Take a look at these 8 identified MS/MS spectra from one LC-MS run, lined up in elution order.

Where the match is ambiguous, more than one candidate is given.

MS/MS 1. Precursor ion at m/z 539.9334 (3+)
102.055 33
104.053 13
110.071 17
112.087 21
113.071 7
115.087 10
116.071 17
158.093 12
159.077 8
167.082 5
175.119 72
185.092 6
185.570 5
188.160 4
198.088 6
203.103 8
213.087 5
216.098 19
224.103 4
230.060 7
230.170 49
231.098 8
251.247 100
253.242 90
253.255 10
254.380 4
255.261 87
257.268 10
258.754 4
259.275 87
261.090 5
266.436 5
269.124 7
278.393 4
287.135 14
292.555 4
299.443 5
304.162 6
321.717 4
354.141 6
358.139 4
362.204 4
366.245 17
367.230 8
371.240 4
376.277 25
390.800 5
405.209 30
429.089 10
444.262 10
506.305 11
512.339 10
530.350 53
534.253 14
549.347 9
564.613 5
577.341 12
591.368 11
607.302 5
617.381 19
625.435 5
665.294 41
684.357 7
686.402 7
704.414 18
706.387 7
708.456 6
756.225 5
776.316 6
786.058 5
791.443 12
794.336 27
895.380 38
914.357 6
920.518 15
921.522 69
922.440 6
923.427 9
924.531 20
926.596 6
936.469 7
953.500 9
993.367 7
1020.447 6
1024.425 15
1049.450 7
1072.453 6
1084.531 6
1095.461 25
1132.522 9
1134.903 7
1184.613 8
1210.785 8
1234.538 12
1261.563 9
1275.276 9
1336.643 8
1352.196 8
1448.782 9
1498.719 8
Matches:
#1 [TMT6plex]-HRAETEMETER, probability 99%
Precursor mass error: +0.3 ppm
Share of listed intensity explained: 33%
Backbone bonds with an ion: 10 of 10
Identified fragments: 102.055 -> immonium E | 104.053 -> immonium M | 110.071 -> immonium H | 112.087 -> immonium R-17 | 158.093 -> y1-17 | 175.119 -> y1 | 230.170 -> cleaved tag | 287.135 -> y2-17 | 304.162 -> y2 | 362.204 -> b4^2 | 367.230 -> b1 | 405.209 -> y3 | 506.305 -> b2-17 | 534.253 -> y4 | 577.341 -> b3-17 | 607.302 -> b8^2 | 665.294 -> y5 | 706.387 -> b4-17 | 776.316 -> y6-18 | 794.336 -> y6 | 895.380 -> y7 | 936.469 -> b6-17 | 953.500 -> b6 | 1024.425 -> y8 | 1084.531 -> b7 | 1095.461 -> y9 | 1234.538 -> y10-17

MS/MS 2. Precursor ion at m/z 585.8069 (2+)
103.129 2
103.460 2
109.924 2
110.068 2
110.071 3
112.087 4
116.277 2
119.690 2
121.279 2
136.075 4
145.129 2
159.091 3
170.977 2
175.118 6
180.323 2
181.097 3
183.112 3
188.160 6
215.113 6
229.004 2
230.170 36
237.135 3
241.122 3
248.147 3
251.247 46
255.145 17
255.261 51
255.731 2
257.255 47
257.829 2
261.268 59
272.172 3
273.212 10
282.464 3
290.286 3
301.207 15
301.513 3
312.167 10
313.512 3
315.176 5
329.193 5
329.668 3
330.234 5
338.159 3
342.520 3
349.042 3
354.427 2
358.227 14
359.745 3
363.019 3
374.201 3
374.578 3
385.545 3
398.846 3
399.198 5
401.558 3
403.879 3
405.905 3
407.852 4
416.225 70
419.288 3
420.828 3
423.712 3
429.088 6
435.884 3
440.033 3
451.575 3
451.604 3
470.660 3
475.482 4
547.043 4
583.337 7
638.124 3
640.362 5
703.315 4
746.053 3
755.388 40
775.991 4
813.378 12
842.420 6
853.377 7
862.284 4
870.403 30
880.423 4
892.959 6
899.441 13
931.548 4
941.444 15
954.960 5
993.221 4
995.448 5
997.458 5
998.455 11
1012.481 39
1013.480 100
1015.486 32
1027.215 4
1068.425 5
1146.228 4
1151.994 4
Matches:
#1 [TMT6plex]-AGPQGDSGPR, probability 99%
Precursor mass error: +0.0 ppm
Share of listed intensity explained: 34%
Backbone bonds with an ion: 8 of 9
Identified fragments: 112.087 -> immonium R-17 | 175.118 -> y1 | 230.170 -> cleaved tag | 255.145 -> y2-17 | 272.172 -> y2 | 273.212 -> a1 | 301.207 -> b1 | 312.167 -> y3-17 | 329.193 -> y3 | 330.234 -> a2 | 358.227 -> b2 | 399.198 -> y4-17 | 416.225 -> y4 | 583.337 -> b4 | 640.362 -> b5 | 755.388 -> b6 | 813.378 -> y8 | 842.420 -> b7 | 853.377 -> y9-17 | 870.403 -> y9 | 899.441 -> b8

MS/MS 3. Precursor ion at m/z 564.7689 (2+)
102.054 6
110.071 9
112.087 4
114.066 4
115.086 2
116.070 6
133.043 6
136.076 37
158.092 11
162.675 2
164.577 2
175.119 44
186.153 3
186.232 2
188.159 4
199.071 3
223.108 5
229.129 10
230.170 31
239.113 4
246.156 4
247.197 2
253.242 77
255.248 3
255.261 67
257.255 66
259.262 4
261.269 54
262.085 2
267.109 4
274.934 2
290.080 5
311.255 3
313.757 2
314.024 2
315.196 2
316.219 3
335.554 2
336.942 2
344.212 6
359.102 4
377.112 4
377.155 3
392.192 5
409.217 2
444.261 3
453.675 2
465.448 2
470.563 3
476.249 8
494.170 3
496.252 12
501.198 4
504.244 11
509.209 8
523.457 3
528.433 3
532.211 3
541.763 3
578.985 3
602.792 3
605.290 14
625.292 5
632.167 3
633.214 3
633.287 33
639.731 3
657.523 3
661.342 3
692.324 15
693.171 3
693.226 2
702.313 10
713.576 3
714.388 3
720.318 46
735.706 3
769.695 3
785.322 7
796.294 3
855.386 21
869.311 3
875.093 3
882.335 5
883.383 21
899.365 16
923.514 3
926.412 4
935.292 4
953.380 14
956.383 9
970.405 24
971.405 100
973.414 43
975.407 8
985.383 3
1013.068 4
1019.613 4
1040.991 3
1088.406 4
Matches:
#1 [TMT6plex]-NC[Carbamidomethyl]ESYAR, probability 99%
Precursor mass error: -0.0 ppm
Share of listed intensity explained: 36%
Backbone bonds with an ion: 6 of 6
Identified fragments: 102.054 -> immonium E | 112.087 -> immonium R-17 | 133.043 -> immonium C(cam) | 136.076 -> immonium Y | 158.092 -> y1-17 | 175.119 -> y1 | 229.129 -> y2-17 | 230.170 -> cleaved tag | 246.156 -> y2 | 316.219 -> a1 | 344.212 -> b1 | 359.102 -> internal-C[Carbamidomethyl]ES-18 | 377.112 -> internal-C[Carbamidomethyl]ES | 392.192 -> y3-17 | 409.217 -> y3 | 476.249 -> a2 | 496.252 -> y4 | 504.244 -> b2 | 605.290 -> a3 | 625.292 -> y5 | 633.287 -> b3 | 692.324 -> a4 | 702.313 -> b4-18 | 720.318 -> b4 | 785.322 -> y6 | 855.386 -> a5 | 883.383 -> b5

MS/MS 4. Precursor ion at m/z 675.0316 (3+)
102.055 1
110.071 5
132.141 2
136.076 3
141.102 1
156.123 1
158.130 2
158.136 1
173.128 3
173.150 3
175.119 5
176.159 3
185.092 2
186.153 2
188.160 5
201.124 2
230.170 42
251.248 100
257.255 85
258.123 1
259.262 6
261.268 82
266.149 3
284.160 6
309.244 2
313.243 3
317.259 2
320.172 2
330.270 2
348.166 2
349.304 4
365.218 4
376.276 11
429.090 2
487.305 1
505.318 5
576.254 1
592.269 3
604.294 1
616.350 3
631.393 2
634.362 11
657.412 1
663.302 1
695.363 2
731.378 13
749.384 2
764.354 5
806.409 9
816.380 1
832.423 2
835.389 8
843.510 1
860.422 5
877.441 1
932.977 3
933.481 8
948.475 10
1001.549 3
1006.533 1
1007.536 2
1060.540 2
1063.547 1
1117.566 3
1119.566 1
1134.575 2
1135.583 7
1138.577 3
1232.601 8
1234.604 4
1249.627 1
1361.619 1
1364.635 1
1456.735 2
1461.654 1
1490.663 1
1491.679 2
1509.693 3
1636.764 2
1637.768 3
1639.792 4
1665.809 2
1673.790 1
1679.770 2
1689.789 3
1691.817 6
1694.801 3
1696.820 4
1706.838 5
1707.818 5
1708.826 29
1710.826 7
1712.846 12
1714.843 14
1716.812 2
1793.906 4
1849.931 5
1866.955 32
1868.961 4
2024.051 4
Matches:
#1 [Acetyl]-TDK[TMT6plex]DEK[TMT6plex]GDEEK[TMT6plex], probability 90%
Precursor mass error: +0.2 ppm
Share of listed intensity explained: 15%
Backbone bonds with an ion: 8 of 10
Identified fragments: 102.055 -> immonium E | 230.170 -> cleaved tag | 376.276 -> y1 | 487.305 -> y2-18 | 505.318 -> y2 | 616.350 -> b3 | 634.362 -> y3 | 695.363 -> b8^2 | 731.378 -> b4 | 749.384 -> y4 | 806.409 -> y5 | 832.423 -> a5 | 860.422 -> b5

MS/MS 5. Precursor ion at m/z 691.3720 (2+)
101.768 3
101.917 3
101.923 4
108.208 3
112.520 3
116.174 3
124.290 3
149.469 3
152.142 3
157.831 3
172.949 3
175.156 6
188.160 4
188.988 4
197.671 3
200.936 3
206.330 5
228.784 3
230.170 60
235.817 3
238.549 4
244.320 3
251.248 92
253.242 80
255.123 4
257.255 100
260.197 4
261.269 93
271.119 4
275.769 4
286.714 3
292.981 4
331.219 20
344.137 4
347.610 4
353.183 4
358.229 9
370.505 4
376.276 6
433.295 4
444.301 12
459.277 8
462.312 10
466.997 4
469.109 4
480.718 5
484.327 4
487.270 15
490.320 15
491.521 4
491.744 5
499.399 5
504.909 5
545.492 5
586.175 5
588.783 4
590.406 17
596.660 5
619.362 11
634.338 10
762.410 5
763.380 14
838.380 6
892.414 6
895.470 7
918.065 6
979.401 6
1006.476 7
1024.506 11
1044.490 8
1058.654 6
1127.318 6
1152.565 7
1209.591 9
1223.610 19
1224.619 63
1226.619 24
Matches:
#1 [TMT6plex]-QEFEEGGK[TMT6plex], probability 90%
Precursor mass error: +0.3 ppm
Share of listed intensity explained: 19%
Backbone bonds with an ion: 7 of 7
Identified fragments: 230.170 -> cleaved tag | 358.229 -> b1 | 376.276 -> y1 | 433.295 -> y2 | 459.277 -> a2 | 487.270 -> b2 | 490.320 -> y3 | 619.362 -> y4 | 634.338 -> b3 | 763.380 -> b4 | 892.414 -> b5 | 895.470 -> y6 | 1006.476 -> b7 | 1024.506 -> y7

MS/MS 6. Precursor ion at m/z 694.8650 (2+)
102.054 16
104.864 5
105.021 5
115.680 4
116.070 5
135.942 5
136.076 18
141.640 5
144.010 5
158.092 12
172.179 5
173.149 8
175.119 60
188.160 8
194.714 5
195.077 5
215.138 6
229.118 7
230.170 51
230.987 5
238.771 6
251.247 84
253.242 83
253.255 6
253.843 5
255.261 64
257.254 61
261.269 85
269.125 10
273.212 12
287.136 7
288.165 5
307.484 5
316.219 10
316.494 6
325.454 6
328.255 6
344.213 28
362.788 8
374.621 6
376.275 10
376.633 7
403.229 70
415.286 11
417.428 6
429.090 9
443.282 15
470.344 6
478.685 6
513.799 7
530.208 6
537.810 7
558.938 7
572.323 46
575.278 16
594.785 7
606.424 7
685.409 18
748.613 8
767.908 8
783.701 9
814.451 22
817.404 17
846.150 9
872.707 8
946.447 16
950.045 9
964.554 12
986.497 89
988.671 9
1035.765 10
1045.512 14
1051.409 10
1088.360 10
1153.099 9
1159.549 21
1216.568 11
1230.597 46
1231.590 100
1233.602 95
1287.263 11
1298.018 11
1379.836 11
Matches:
#1 [TMT6plex]-NVELEGDVER, probability 99%
Precursor mass error: +0.6 ppm
Share of listed intensity explained: 33%
Backbone bonds with an ion: 7 of 9
Identified fragments: 102.054 -> immonium E | 158.092 -> y1-17 | 175.119 -> y1 | 230.170 -> cleaved tag | 287.136 -> y2-17 | 316.219 -> a1 | 344.213 -> b1 | 403.229 -> y3 | 415.286 -> a2 | 443.282 -> b2 | 572.323 -> b3 | 575.278 -> y5 | 685.409 -> b4 | 814.451 -> b5 | 817.404 -> y7 | 946.447 -> y8 | 986.497 -> b7 | 1045.512 -> y9

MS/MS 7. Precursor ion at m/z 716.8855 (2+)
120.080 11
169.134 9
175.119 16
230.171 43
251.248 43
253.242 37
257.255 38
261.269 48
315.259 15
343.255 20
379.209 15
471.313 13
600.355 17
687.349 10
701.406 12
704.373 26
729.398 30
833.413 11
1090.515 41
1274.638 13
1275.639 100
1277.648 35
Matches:
#1 [TMT6plex]-IQEEPVEGFR, probability 99%
Precursor mass error: +0.3 ppm
Share of listed intensity explained: 46%
Backbone bonds with an ion: 6 of 9
Identified fragments: 120.080 -> immonium F | 175.119 -> y1 | 230.171 -> cleaved tag | 315.259 -> a1 | 343.255 -> b1 | 379.209 -> y3 | 471.313 -> b2 | 600.355 -> b3 | 687.349 -> y6-17 | 701.406 -> a4 | 704.373 -> y6 | 729.398 -> b4 | 833.413 -> y7 | 1090.515 -> y9

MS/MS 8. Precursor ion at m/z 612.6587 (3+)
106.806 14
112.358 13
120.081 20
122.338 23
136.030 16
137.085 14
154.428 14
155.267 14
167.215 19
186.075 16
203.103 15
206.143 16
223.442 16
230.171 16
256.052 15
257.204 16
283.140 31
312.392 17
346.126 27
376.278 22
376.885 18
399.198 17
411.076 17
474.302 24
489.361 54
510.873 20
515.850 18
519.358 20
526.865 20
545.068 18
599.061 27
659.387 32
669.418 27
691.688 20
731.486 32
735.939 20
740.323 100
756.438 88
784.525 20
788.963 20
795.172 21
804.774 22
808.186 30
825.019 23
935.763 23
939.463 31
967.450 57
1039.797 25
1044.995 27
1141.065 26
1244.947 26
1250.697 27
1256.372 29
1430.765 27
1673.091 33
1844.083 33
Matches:
#1 [Acetyl]-AERPEDLNLPNAVVTR, probability 90%
Precursor mass error: +0.3 ppm
Share of listed intensity explained: 25%
Backbone bonds with an ion: 6 of 15
Identified fragments: 283.140 -> internal-PNA | 399.198 -> b3 | 474.302 -> y4 | 659.387 -> y6 | 740.323 -> b6 | 756.438 -> y7 | 967.450 -> b8

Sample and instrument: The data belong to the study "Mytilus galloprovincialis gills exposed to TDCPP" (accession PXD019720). The biological source of the sample is Mytilus galloprovincialis. The sample: run type: fraction series; material: gills; mixed conditions: control, solvent control (acetone) and TDCPP 10 µg/L at 7 and 28 days; extract: high pH reversed-phase peptide fraction; fraction: fraction 1. Cleavage enzyme: trypsin. The measurements were made on LTQ Orbitrap Elite.